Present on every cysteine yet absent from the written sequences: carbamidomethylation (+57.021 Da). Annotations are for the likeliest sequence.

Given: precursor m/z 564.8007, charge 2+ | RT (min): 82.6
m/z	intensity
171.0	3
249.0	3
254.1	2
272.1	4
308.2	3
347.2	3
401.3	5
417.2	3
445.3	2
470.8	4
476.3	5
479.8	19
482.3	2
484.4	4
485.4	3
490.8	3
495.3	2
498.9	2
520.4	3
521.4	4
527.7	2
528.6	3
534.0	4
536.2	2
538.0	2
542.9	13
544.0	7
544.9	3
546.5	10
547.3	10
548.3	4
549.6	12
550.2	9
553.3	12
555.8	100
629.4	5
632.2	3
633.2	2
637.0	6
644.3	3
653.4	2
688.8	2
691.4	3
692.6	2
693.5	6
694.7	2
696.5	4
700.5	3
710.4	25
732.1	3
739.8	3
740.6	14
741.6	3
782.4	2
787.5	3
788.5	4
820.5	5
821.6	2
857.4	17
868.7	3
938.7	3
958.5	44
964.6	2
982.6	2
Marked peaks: 171.0 b2 | 254.1 b3-H2O | 272.1 b3 | 347.2 y3 | 401.3 b4-H2O | 476.3 y4 | 479.8 y8++ | 555.8 precursor-H2O++ | 653.4 b6 | 710.4 y6 | 782.4 b7 | 857.4 y7 | 958.5 y8 | 982.6 b9
Best candidate: AVTFFSESLK
ID confidence: very high, 99%
Could also be: nothing close
Modified residues: none; Mass error: +0.5 ppm; Share of listed intensity explained: 52%; Organism: Bacillus subtilis; Measured neutral mass: 1127.587 Da

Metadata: This one is from Bacillus subtilis subsp. subtilis str. 168. Recorded for this sample: strain: 168 trp+; material: cells; extract: Lys-C digest; method: LTQ Orbitrap Elite, CID. Fragmentation mode: CID. MS2 resolution: low (0.5 m/z tolerance).